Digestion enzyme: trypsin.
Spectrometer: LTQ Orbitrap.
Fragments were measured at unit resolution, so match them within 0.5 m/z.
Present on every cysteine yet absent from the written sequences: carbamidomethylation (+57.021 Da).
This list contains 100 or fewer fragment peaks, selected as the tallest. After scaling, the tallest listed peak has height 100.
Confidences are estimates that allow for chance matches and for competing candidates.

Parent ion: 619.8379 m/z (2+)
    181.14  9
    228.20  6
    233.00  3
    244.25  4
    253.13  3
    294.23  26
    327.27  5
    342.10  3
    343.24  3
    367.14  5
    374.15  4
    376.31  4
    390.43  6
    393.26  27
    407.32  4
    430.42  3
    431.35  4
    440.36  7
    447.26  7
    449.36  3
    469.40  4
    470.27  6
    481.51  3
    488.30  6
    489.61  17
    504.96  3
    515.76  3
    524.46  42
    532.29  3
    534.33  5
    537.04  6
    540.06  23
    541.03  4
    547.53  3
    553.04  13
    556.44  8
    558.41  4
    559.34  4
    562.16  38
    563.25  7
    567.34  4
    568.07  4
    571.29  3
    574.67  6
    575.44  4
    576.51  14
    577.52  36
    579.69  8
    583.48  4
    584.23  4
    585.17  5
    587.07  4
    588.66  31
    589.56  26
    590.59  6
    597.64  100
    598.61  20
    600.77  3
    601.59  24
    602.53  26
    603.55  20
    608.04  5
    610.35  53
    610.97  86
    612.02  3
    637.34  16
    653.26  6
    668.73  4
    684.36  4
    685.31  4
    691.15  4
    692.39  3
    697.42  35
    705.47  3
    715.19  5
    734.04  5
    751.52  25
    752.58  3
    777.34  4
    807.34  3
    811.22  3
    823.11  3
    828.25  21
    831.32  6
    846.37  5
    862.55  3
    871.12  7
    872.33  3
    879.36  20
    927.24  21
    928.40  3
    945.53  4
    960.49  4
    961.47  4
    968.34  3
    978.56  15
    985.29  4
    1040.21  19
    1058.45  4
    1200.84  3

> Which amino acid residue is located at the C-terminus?
The residue is arginine (R).

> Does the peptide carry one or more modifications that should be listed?
Yes. Mods: a heavy SILAC label on R10.

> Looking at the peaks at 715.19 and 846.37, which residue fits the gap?
The gap comes to 131.18. The residue that fits is methionine (M), residue mass 131.04.

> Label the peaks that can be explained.
181.14 is y(1) +R(+6), 294.23 is y(2) +L, 393.26 is y(3) +V, 524.46 is y(4) +M, 637.34 is y(5) +L, 751.52 is y(6) +N, 879.36 is y(7) +Q, 978.56 is y(8) +V, 488.30 is b(4), 715.19 is b(6) +NL, 846.37 is b(7) +M, 945.53 is b(8) +V, 1058.45 is b(9) +L, 862.55 is y(7)-NH3, 342.10 is b(3)-H2O, 470.27 is b(4)-H2O, 584.23 is b(5)-H2O, 585.17 is b(5)-NH3, 697.42 is b(6)-H2O, 828.25 is b(7)-H2O, 927.24 is b(8)-H2O, 233.00 is a(2), 610.97 is precursor-H2O++, 752.58 is y(6) isotope

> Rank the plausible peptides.
EMVQNLMVLR(+6), near certain, 99%